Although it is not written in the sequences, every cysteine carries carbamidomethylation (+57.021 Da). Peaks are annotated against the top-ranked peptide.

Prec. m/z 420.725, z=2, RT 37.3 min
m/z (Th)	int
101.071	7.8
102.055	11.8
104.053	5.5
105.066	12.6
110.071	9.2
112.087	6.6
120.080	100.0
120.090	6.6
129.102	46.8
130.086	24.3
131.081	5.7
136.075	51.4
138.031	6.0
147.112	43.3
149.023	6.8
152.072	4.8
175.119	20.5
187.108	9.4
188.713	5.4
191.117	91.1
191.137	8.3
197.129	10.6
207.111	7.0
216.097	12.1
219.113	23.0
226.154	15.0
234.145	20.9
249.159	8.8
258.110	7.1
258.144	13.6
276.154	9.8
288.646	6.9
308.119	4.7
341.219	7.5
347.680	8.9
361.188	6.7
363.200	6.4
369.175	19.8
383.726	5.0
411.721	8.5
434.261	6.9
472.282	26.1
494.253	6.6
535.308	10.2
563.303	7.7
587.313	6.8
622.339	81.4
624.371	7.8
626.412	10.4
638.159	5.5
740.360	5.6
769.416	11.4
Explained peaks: 147.112 y1, 234.145 y2, 434.261 y4, 535.308 y5, 622.339 y6, 769.416 y7, 219.113 b2, 129.102 y1-H2O, 130.086 y1-NH3, 191.117 a2, 411.721 parent-H2O++, 120.080 imm F
Proposed peptides: {"AFSTSISK": "very strong, 99%"}
Mods: none | Theoretical neutral mass: 839.4389 Da | Explained intensity: 54% | Bond coverage: 6 of 7 | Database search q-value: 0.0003 | Neutral mass: 839.435 Da | Order taken from the database: S5-I6

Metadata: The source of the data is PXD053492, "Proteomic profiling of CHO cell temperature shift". Sample from Cricetulus griseus. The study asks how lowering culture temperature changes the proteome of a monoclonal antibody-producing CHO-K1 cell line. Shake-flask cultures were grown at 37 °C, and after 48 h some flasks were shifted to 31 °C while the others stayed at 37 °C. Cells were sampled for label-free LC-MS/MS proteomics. Digested with trypsin. The instrument in this experiment was Orbitrap Eclipse; ions were fragmented by HCD.